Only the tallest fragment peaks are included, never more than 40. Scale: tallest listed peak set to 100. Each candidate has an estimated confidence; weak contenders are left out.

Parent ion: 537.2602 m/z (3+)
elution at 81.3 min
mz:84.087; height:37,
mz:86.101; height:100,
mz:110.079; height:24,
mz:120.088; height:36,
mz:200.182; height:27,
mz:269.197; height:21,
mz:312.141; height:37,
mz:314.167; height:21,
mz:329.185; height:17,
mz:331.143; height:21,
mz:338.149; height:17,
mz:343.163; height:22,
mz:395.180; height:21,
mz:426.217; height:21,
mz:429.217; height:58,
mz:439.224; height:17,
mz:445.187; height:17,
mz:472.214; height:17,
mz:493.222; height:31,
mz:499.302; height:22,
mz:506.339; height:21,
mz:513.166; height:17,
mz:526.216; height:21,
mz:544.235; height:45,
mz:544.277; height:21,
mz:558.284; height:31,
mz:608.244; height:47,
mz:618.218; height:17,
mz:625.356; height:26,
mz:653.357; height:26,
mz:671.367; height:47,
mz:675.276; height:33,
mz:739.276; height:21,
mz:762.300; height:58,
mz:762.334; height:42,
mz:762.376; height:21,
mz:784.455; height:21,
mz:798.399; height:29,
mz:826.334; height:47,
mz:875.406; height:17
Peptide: KVENSLISMDM(+15.99)NGR
Confidence: 90%
Modified residues: oxidation on M11
Molecular formula: C64H112N20O24S2
Precursor mass error: -0.7 ppm
Explained intensity: 31%
Backbone bonds with an ion: 6 of 13
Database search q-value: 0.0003
Observed mass: 1608.759 Da
Residues whose order the peaks leave open: K1-S5, M11-R14
What each peak is: int. VEN 343.163 | y(4)-CH4SO 429.217 | y(4) 493.222 | b(5) 558.284 | y(5) 608.244 | b(6)-H2O 653.357 | b(6) 671.367 | y(6) 739.276 | b(7) 784.455 | y(7) 826.334 | y(8)-CH4SO 875.406

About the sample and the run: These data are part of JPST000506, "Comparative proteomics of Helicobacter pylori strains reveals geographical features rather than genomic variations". Sample conditions: organism: Helicobacter pylori. Protease: trypsin.